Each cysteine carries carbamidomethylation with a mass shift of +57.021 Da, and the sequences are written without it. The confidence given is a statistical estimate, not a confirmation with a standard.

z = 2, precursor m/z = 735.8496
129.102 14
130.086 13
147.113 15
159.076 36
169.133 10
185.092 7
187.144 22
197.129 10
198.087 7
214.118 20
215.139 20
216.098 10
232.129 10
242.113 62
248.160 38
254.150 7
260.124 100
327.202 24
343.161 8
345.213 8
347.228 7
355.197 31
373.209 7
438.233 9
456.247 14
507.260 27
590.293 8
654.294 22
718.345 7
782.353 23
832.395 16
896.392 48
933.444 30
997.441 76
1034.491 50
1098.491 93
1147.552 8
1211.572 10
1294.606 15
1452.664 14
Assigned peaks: {"129.10": "y1-H2O", "130.09": "y1-NH3", "147.11": "y1", "159.08": "b2", "187.14": "int(TL-CO)", "197.13": "int(TL-H2O)", "198.09": "int(TN-H2O)", "215.14": "int(TL)", "216.10": "int(TN)", "232.13": "a3", "242.11": "b3-H2O", "248.16": "y2", "260.12": "b3", "345.21": "a4", "347.23": "y3", "355.20": "b4-H2O", "373.21": "b4", "456.25": "b5-H2O", "507.26": "y4", "590.29": "y5-CH4SO", "654.29": "y5", "782.35": "y6", "832.40": "y7-CH4SO", "896.39": "y7", "933.44": "y8-CH4SO", "997.44": "y8", "1034.49": "y9-CH4SO", "1098.49": "y9", "1211.57": "y10", "1294.61": "y11-H2O"}
Putative IDs:
* TGTLTTNQM[Oxidation]CVTK (0.99)
Molecular formula: C58H103N17O23S2; Calculated monoisotopic mass: 1469.6854 Da; Bond coverage: 11 of 12; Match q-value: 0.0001; Measured neutral mass: 1469.685 Da

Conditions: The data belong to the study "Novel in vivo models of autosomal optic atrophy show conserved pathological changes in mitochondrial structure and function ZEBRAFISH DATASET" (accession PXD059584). This sample is of Danio rerio origin. Sample conditions: material: larval heads. Digestion enzyme: trypsin. Instrument for these spectra: Q Exactive. Fragment m/z values are singly charged equivalents where a charge could be assigned, and as recorded otherwise.